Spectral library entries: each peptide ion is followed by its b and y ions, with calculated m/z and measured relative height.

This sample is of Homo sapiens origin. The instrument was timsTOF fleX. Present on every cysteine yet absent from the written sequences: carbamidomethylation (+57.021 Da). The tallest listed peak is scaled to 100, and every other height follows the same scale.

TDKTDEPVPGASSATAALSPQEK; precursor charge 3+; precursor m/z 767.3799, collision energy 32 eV
(690.294, 52) b6
(701.383, 67) y6
(772.420, 51) y7
(843.457, 44) y8
(886.415, 71) b8
(900.437, 34) b19^2
(944.505, 100) y9
(978.481, 27) y20^2
(1015.542, 17) y10
(1102.574, 51) y11